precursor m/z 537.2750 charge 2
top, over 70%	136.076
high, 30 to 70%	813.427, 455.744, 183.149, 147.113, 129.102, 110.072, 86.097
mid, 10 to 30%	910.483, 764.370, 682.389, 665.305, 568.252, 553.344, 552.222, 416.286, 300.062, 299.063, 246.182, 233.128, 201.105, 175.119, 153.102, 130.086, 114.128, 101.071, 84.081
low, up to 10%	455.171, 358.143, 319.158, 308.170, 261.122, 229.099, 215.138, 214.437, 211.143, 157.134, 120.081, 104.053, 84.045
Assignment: YPMEHGIVK (0.99)
Modifications: none | Theoretical neutral mass: 1072.5376 Da | Mass error: -2.0 ppm | Backbone bonds with an ion: 8 of 8 | Neutral mass: 1072.535 Da
Peak annotations:
- 147.113: y1
- 246.182: y2
- 416.286: y4
- 553.344: y5
- 682.389: y6
- 813.427: y7
- 910.483: y8
- 455.744: y8^2
- 261.122: b2
- 358.143: b6^2
- 129.102: y1-H2O
- 130.086: y1-NH3
- 233.128: a2
- 201.105: PM-CO internal
- 229.099: PM internal
- 308.170: HGI internal
- 455.171: MEHG internal
- 552.222: PMEHG internal
- 665.305: PMEHGI internal
- 84.045: immonium E-H2O
- 84.081: immonium K-NH3
- 86.097: immonium L/I
- 104.053: immonium M
- 110.072: immonium H
- 136.076: immonium Y

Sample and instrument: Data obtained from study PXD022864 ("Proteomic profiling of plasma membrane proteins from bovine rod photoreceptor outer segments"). Organisms in this study: Bos taurus and Mus musculus. The sample: material: retina serial section; section number: 3. Proteins were cut into peptides with trypsin. Instrument: Q Exactive HF (fragmentation by HCD).